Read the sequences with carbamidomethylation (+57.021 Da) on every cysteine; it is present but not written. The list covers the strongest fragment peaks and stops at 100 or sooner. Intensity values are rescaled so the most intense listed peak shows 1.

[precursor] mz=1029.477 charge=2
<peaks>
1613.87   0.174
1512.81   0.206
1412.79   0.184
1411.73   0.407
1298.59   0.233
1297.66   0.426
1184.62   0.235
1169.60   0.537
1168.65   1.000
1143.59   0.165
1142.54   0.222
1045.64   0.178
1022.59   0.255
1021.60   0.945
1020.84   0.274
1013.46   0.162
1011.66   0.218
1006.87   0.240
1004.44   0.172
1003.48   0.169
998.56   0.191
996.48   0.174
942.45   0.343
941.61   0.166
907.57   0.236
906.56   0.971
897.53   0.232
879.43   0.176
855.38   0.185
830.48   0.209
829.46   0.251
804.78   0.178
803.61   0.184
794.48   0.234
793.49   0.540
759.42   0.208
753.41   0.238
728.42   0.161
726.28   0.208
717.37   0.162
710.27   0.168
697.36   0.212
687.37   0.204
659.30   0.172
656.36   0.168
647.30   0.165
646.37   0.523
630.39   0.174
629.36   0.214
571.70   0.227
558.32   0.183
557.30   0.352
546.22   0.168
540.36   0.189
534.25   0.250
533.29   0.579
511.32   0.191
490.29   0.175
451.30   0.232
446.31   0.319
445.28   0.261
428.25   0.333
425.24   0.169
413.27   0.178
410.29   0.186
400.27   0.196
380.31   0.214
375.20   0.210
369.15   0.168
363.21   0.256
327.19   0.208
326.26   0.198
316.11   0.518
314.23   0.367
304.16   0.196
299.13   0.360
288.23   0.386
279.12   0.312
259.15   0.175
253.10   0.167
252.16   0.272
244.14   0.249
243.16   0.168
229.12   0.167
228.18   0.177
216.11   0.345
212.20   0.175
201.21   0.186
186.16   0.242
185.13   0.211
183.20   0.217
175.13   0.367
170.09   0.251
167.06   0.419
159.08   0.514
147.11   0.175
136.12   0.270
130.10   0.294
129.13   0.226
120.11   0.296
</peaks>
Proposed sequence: WEETTNEFDLFLSAAER (prob. 0.99)
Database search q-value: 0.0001; Order not fixed by the main ion series: W1-E2
Fragment ions: 120.11 = F immonium, 175.13 = y1, 288.23 = a2, 304.16 = y2, 316.11 = b2, 375.20 = y3, 428.25 = y4-18, 445.28 = b3, 446.31 = y4, 511.32 = y9^2, 533.29 = y5, 534.25 = y5 M+1, 546.22 = b4, 629.36 = y6-17 or b5-18, 646.37 = y6, 647.30 = b5, 793.49 = y7, 794.48 = y7 M+1, 906.56 = y8, 907.57 = y8 M+1, 1021.60 = y9, 1022.59 = y9 M+1, 1168.65 = y10, 1169.60 = y10 M+1, 1297.66 = y11, 1298.59 = y11 M+1, 1411.73 = y12, 1412.79 = y12 M+1, 1512.81 = y13, 1613.87 = y14

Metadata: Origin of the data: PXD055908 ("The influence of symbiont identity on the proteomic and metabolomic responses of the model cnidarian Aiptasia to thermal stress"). Species sampled: Exaiptasia diaphana. Sample details: material: host tissue fraction (symbionts removed). Enzyme used for proteolysis: trypsin. Instrument: Orbitrap Fusion Lumos; fragmentation: HCD. Expect fragment mass errors of up to 0.5 m/z.